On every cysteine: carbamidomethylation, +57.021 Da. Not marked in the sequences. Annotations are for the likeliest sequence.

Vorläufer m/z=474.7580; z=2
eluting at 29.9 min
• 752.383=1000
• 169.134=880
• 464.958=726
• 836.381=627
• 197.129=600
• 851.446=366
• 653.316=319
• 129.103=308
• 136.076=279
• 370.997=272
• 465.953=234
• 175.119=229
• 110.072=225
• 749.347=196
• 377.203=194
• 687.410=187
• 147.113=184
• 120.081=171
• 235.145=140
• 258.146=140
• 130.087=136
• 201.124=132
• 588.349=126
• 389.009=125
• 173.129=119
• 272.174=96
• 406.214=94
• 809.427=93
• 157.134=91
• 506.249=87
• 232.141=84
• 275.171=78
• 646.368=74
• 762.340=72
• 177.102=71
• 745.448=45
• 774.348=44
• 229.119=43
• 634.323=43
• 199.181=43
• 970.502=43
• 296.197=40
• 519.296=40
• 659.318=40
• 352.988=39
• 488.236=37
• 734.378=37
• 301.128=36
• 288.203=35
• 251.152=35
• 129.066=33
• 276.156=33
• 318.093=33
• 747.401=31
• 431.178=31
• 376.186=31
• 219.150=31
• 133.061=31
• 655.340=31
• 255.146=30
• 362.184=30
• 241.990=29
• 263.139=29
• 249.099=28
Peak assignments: 147.113 [y1 +K]; 276.156 [y2 +E]; 377.203 [y3 +T]; 506.249 [y4 +E]; 653.316 [y5 +F]; 752.383 [y6 +V]; 851.446 [y7 +V]; 197.129 [b2 +PV]; 296.197 [b3 +V]; 129.103 [y1-H2O]; 130.087 [y1-NH3]; 258.146 [y2-H2O]; 488.236 [y4-H2O]; 734.378 [y6-H2O]; 655.340 [b6-H2O]; 169.134 [a2]; 376.186 [internal VFE]; 120.081 [Imm-F]
Leading candidate: PVVFETEK (0.99)
Molecular formula: C44H69N9O14
Monoisotopic mass: 947.4964 Da
Error: +5.3 ppm
Matched intensity: 47%
Backbone bonds with an ion: 7 of 7
Measured neutral mass: 947.501 Da
Order taken from the database: none

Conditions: Derived from Homo sapiens. These are HCD spectra.